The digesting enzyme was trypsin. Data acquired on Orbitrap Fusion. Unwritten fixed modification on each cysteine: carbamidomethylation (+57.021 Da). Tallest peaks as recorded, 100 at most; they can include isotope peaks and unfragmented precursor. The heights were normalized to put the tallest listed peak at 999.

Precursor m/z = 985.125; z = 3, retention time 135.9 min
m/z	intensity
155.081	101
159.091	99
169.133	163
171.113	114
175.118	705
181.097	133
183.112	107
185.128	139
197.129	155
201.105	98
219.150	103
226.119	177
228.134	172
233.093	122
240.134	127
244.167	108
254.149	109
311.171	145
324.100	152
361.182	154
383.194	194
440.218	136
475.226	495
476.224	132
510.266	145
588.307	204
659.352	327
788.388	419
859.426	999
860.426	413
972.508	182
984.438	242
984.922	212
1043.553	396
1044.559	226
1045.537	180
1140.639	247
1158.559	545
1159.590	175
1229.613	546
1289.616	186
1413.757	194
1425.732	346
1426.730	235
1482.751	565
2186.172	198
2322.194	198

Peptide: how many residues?
28 residues.

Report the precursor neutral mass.
2952.353 Da, which is the difference m/z − 1.00728 multiplied by 3.

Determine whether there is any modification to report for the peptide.
Nope.

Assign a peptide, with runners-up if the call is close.
YCSTFDSTPQGNIGPVADALAEALNADR [confident]

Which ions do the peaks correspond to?
155.081: int. GP | 169.133: int. PV-CO | 171.113: int. IG | 175.118: y1 | 181.097: y3^2 | 185.128: int. AL | 197.129: int. PV | 226.119: int. PQ | 228.134: int. NI | 254.149: int. GPV | 324.100: b2 | 361.182: y3 | 383.194: int. PVAD | 475.226: y4 | 510.266: int. PQGNI | 588.307: y5 | 659.352: y6 | 788.388: y7 | 859.426: y8 | 860.426: y8 M+1 | 972.508: y9 | 1043.553: y10 | 1044.559: y10 M+1 | 1158.559: y11 | 1229.613: y12 | 1425.732: y14 | 1426.730: y14 M+1 | 1482.751: y15

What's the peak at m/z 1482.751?
The ion y15 gives the peak at m/z 1482.751; it corresponds to the last 15 residues (GPVADALAEALNADR), charge 1+.

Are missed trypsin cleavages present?
No missed sites.

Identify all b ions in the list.
b2.